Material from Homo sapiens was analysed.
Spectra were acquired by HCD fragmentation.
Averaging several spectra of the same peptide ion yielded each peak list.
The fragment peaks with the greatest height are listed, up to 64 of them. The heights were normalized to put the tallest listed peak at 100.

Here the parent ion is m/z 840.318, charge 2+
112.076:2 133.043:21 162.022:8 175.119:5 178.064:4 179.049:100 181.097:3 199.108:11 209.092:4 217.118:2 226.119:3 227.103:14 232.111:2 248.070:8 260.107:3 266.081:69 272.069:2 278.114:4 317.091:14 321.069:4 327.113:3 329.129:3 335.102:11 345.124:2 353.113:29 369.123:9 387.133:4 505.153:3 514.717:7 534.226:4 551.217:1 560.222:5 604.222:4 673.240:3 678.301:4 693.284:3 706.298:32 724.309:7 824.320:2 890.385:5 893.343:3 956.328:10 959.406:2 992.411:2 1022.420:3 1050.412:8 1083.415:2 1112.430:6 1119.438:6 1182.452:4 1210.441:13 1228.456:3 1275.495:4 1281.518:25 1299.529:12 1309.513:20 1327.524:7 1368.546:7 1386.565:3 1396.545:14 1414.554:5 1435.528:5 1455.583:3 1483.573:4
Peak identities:
179.049  y1 +C(cam)
266.081  y2 +S
353.113  y3 +S
956.328  y8
1112.430  y9 +R
1275.495  y10 +Y
1435.528  y11 +C(cam)
724.309  b5
1228.456  b9
1327.524  b10 +V
1414.554  b11 +S
248.070  y2-H2O
335.102  y3-H2O
227.103  b2-H2O
387.133  b3-H2O
706.298  b5-H2O
890.385  b7-H2O
1050.412  b8-H2O
1210.441  b9-H2O
1309.513  b10-H2O
1396.545  b11-H2O
1483.573  b12-H2O
217.118  a2
1299.529  a10
1386.565  a11
232.111  int. C(cam)V-CO
260.107  int. C(cam)V
321.069  int. C(cam)C(cam)
327.113  int. PSC(cam)-H2O
345.124  int. PSC(cam)
505.153  int. PSC(cam)C(cam)
604.222  int. PSC(cam)C(cam)V
133.043  Imm-C(cam)
ID: (ac)-TTC(cam)YRPSC(cam)C(cam)VSSC(cam)
Confidence: 0.99
Could also be: none in contention
Mods: acetylation on the N-terminus, carbamidomethylation on C3, carbamidomethylation on C8, carbamidomethylation on C9 and carbamidomethylation on C13 | Elemental formula: C64H102N20O25S4 | Intensity explained: 73% | Stretches of unproven order: T1-T2, P6-C9